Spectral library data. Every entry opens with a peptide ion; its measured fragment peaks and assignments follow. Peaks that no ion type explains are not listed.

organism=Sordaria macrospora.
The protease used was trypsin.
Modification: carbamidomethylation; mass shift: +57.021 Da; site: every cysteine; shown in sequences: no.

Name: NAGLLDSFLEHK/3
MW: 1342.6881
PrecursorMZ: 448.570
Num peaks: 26
110.071 132 imm(H)
120.081 533 imm(F)
130.086 56 y1-NH3+
143.118 325 GL-CO internal
147.113 80 y1+
158.092 547 a2+
171.112 124 GL internal
186.087 265 b2+
207.113 91 y3++
229.118 106 LD internal
242.150 87 AGL internal
243.109 74 b3+
249.097 68 EH-H2O internal
266.160 177 y2-H2O+
267.108 109 EH internal
284.171 362 y2+
395.203 165 y3-H2O+
413.215 182 y3+
485.752 57 y8-H2O++
526.298 466 y4+
673.367 213 y5+
760.397 372 y6+
857.419 104 y7-H2O+
875.424 999 y7+
970.504 87 y8-H2O+
988.511 527 y8+
ID confidence: confident

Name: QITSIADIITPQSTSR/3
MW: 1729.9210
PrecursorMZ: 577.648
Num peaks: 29
175.119 37 y1+
197.129 32 IT-H2O internal
201.123 34 SI internal
214.154 68 a2+
215.139 48 IT internal
226.119 47 PQ internal
242.149 33 b2+
262.151 21 y2+
300.155 27 IAD internal
326.169 37 b3-NH3+
338.175 102 y6++
343.197 27 b3+
363.199 27 y3+
387.187 30 SIAD internal
412.219 36 b4-H2O+
450.231 126 y4+
525.303 63 b5-H2O+
526.289 32 b5-NH3+
543.317 27 b5+
561.261 25 y5-NH3+
658.316 39 y6-NH3+
675.342 999 y6+
711.367 178 b7-H2O+
729.378 260 b7+
776.390 502 y7+
824.453 122 b8-H2O+
842.465 63 b8+
871.462 33 y8-H2O+
889.471 185 y8+
ID confidence: confident

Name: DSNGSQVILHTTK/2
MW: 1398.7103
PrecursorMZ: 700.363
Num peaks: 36
101.070 70 imm(Q)
110.071 134 imm(H)
129.102 238 y1-H2O+
130.086 116 y1-NH3+
147.113 263 y1+
172.071 93 NG internal
175.071 193 a2+
185.056 88 b2-H2O+
203.066 188 b2+
239.114 108 HT internal
248.160 248 y2+
299.100 63 b3-H2O+
349.208 527 y3+
356.119 87 b4-H2O+
374.130 220 b4+
443.151 149 b5-H2O+
461.160 66 b5+
468.256 234 y4-H2O+
486.267 711 y4+
572.194 64 b6-NH3+
581.338 139 y5-H2O+
589.221 68 b6+
599.350 854 y5+
671.259 99 b7-NH3+
688.290 125 b7+
694.417 123 y6-H2O+
712.433 999 y6+
793.484 113 y7-H2O+
811.502 752 y7+
921.552 64 y8-H2O+
922.538 254 y8-NH3+
939.565 380 y8+
1026.592 466 y9+
1065.595 74 y10-H2O+
1083.613 514 y10+
1197.651 71 y11+
ID confidence: confident

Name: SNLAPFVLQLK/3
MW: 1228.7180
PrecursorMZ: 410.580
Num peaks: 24
86.095 705 imm(L/I)
101.071 66 imm(Q)
120.081 999 imm(F)
129.102 201 y1-H2O+
130.087 64 y1-NH3+
147.113 212 y1+
202.082 436 b2+
214.156 57 LQ-CO internal
217.134 192 PF-CO internal
242.150 417 LQ internal
242.185 45 y2-H2O+
245.129 119 PF internal
260.197 419 y2+
315.166 510 b3+
341.219 152 VLQ internal
344.198 53 PFV internal
370.244 72 y3-H2O+
371.230 234 y3-NH3+
386.205 409 b4+
388.255 199 y3+
466.231 54 b5-NH3+
483.258 112 b5+
501.338 907 y4+
600.410 394 y5+
ID confidence: confident

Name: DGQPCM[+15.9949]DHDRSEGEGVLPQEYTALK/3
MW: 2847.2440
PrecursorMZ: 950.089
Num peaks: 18
260.197 215 y2+
283.104 175 b3-H2O+
301.115 336 b3+
331.234 145 y3+
355.161 282 PQE internal
432.281 186 y4+
475.254 305 y8++
518.227 138 PQEY internal
520.153 195 PCM[+15.9949]D internal
595.347 208 y5+
724.385 170 y6+
815.789 136 b14++
844.305 361 b15++
893.839 524 b16++
1015.001 312 y18++
1062.585 999 y9+
1218.688 433 y11+
1404.746 257 y13+
ID confidence: confident

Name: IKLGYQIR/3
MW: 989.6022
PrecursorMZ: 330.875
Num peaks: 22
84.045 57 imm(Q-NH3)
84.081 376 imm(K-NH3)
86.097 999 imm(L/I)
101.071 22 imm(Q)
101.107 28 imm(K)
136.076 188 imm(Y)
158.093 60 y1-NH3+
175.119 172 y1+
224.176 21 b2-H2O+
242.185 43 b2+
288.202 197 y2+
343.200 48 b6-H2O++
349.149 19 GYQ internal
399.235 145 y3-NH3+
416.260 156 y3+
430.752 54 y7-NH3++
439.265 49 y7++
462.267 21 KLGY internal
619.321 122 y5-NH3+
636.344 360 y5+
732.397 61 y6-NH3+
749.428 245 y6+
ID confidence: confident